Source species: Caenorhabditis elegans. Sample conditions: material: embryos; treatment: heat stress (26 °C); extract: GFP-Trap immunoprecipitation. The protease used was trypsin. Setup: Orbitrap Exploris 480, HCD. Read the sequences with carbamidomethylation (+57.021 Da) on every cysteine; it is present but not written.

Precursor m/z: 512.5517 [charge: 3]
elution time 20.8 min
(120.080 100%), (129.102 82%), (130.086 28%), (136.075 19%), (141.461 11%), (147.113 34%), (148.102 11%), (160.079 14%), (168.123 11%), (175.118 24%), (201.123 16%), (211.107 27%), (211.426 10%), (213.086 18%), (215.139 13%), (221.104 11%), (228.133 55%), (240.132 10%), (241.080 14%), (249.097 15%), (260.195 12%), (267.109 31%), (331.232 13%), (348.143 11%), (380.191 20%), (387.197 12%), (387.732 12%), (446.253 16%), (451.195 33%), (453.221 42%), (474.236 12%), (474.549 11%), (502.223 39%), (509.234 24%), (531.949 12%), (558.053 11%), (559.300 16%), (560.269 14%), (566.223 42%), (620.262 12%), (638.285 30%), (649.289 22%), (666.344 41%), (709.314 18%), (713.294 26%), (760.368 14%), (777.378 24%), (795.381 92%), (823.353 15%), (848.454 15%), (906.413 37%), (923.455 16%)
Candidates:
1. EHLEEANFDM(ox)ER (prob. 99%)
Modified residues: oxidation on M10 | Calculated mass: 1534.6358 Da | Precursor error: -1.7 ppm | Cleavages seen: 9 of 11 | Observed mass: 1534.633 Da | Order not shown by the fragments: E1-H2, M10-E11
Fragment ions:
120.080	imm F
175.118	y1
249.097	b2-H2O
267.109	b2
348.143	y5-H2O²⁺
380.191	b3
387.197	y3-CH4SO
451.195	y3
502.223	y4-CH4SO
509.234	b4
566.223	y4
620.262	b5-H2O
638.285	b5
649.289	y5-CH4SO
709.314	b6
713.294	y5
823.353	b7